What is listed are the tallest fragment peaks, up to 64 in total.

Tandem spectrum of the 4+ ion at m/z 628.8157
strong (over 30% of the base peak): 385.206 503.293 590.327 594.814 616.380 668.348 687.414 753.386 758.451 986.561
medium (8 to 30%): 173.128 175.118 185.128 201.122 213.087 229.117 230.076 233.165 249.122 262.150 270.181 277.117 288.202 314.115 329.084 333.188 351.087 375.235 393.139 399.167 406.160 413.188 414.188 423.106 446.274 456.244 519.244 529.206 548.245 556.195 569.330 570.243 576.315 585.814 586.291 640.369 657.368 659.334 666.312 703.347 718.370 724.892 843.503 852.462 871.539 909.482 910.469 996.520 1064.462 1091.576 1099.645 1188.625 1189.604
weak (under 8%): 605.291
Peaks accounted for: a2 = 249.12 | b2 = 277.12 | b3 = 406.16 | b4 = 519.24 | y10-H2O²⁺ = 585.81 | y10²⁺ = 594.81 | y11-H2O²⁺ = 659.33 | b5 = 666.31 | y11²⁺ = 668.35 | y12²⁺ = 724.89 | b8 = 1064.46 | y9 = 1091.58 | y10 = 1188.63
Call: FEELFPDWIFPSESERDKIK, probability 90%
Mods: none | Bonds covered: 8 of 19 | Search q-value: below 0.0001 | Protein's organism: Mus musculus | Neutral mass: 2511.234 Da
Likely co-fragmented peptide: GVIDLAALGITGR, 2+, precursor 628.37. Ions: y1 = 175.12 | b3 = 270.18 | y3 = 333.19 | b4 = 385.21 | y4 = 446.27 | y5 = 503.29 | b6 = 569.33 | y6 = 616.38 | b7 = 640.37 | y7 = 687.41 | y8 = 758.45 | y9 = 871.54 | y10 = 986.56 | y11 = 1099.65

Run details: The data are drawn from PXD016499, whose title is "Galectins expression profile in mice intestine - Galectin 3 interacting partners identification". Sample: Mus musculus. Recorded for this sample: strain: C57BL/6; material: jejunum enterocytes. enzyme=trypsin. Note that fragmentation was by HCD.